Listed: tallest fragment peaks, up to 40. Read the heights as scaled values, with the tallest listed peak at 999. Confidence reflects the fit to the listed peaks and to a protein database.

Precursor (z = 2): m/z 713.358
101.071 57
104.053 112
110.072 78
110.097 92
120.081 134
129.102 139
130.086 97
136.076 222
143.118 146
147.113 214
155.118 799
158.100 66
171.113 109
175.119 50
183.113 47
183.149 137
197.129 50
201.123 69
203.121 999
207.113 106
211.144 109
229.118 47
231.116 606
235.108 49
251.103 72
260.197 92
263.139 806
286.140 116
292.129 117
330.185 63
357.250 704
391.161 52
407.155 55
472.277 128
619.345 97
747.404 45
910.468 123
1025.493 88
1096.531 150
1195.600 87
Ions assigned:
y1 +K: 147.113
y2 +L: 260.197
y3 +P: 357.250
y4 +D: 472.277
y5 +F: 619.345
y6 +Q: 747.404
y7 +Y: 910.468
y8 +D: 1025.493
y9 +A: 1096.531
y10 +V: 1195.600
b2 +VM: 231.116
b3 +V: 330.185
y1-H2O: 129.102
y1-NH3: 130.086
a2: 203.121
int. VA-CO: 143.118
int. VA: 171.113
int. PL-CO: 183.149
int. PL: 211.144
int. VAD: 286.140
int. YQ: 292.129
int. QFD: 391.161
int. DYQ: 407.155
imm Q: 101.071
imm M: 104.053
imm F: 120.081
imm Y: 136.076
Best match: VMVADYQFDPLK
Assignment confidence: 99%
Elemental formula: C66H100N14O19S
Intensity explained: 68%
Bond coverage: 10 of 11
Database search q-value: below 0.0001
Species: Staphylococcus aureus
Measured neutral mass: 1424.701 Da

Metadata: This one is from Staphylococcus aureus. The sample: strain: SA191REV (sequence type 239); material: cells; medium: LB. Protein cleavage by trypsin. Measured on Q Exactive HF.